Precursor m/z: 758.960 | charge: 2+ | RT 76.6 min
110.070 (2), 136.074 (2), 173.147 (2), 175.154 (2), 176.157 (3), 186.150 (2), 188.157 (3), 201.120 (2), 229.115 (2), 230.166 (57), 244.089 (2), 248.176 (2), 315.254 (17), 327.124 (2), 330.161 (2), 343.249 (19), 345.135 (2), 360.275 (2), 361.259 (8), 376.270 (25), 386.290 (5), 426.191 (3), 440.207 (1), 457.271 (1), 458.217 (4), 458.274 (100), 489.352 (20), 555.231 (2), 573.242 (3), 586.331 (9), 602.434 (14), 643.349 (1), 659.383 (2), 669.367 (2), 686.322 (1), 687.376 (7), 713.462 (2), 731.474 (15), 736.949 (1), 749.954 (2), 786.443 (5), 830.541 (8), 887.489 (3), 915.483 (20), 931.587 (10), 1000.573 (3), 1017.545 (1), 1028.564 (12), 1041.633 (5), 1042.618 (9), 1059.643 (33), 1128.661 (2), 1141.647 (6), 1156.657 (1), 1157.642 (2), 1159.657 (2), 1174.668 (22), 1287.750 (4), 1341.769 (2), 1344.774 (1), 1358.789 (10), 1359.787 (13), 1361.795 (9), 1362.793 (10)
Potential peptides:
1) (tmt)-IN(deam)QTVEILK(tmt), probability 0.99
Modifications: a TMT 6/10/11-plex tag on the N-terminus, deamidation on N2 and a TMT 6/10/11-plex tag on K9
Formula: C63[13C]8H123N13[15N]2O20
Calculated mass: 1515.9278 Da
Measured neutral mass: 1515.905 Da
Stretches of unproven order: none
Fragment annotation:
201.120  internal TV
229.115  internal VE
230.166  cleaved tag
244.089  internal N(deam)Q
315.254  a1
327.124  internal N(deam)QT-H2O
330.161  internal TVE
343.249  b1
345.135  internal N(deam)QT
376.270  y1
458.217  internal QTVE
458.274  b2
489.352  y2
586.331  b3
602.434  y3
659.383  a4
669.367  b4-H2O
687.376  b4
713.462  y4-H2O
731.474  y4
749.954  prec-H2O 2+
786.443  b5
830.541  y5
887.489  a6
915.483  b6
931.587  y6
1000.573  a7
1028.564  b7
1041.633  y7-H2O
1042.618  y7-NH3
1059.643  y7
1141.647  b8
1156.657  y8-H2O
1157.642  y8-NH3
1174.668  y8

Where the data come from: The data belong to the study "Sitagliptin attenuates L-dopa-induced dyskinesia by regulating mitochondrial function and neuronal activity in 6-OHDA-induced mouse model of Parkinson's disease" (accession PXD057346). Sample species: Mus musculus. Sample conditions: run type: fraction series; material: striatum; mixed conditions: vehicle + L-dopa and sitagliptin + L-dopa; fraction: fraction 09. The protein sample was treated with trypsin for digestion. Which instrument and fragmentation? Orbitrap Exploris 240 and HCD.